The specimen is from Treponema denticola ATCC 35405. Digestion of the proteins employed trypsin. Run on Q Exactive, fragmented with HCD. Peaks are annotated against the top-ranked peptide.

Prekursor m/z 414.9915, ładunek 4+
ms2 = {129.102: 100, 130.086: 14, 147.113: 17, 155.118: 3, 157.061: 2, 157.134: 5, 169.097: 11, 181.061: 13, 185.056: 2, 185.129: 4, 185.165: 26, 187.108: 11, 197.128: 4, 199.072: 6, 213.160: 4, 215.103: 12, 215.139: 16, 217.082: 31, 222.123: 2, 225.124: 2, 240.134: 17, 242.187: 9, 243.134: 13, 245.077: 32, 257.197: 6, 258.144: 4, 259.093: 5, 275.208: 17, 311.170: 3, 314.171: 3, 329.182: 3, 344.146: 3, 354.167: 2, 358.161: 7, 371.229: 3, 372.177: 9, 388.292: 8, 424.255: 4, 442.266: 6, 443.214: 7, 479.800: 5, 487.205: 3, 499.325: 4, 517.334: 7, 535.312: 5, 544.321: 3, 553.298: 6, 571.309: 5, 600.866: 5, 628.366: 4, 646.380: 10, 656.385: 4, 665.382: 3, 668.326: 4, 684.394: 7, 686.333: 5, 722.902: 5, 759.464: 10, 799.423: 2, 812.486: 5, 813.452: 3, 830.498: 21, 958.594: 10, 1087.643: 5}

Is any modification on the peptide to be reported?
No reportable modification.

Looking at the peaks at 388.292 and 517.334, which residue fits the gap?
The interval measures 129.042 and matches glutamate (E), residue mass 129.043.

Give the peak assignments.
{"y1": 147.11, "y2": 275.21, "y3": 388.29, "y4": 517.33, "y5": 646.38, "y6": 759.46, "y7": 830.50, "y8": 958.59, "y8++": 479.80, "y9": 1087.64, "y9++": 544.32, "y10++": 600.87, "y11++": 665.38, "y12++": 722.90, "b2": 213.16, "y1-H2O": 129.10, "y1-NH3": 130.09, "y2-H2O": 257.20, "y4-H2O": 499.33, "y5-H2O": 628.37, "y6-H2O++": 371.23, "y7-H2O": 812.49, "y9-H2O++": 535.31, "y11-H2O++": 656.39, "a2": 185.17, "int EKA-H2O": 311.17, "int ALE": 314.17, "int EKA": 329.18, "int VDE": 344.15, "int ELE-H2O": 354.17, "int DEL": 358.16, "int ELE": 372.18, "int LEKA": 442.27, "int ALEE": 443.21, "int DELE": 487.21}

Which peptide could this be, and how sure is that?
1. IVDELEKALEELKK, very strong, 99%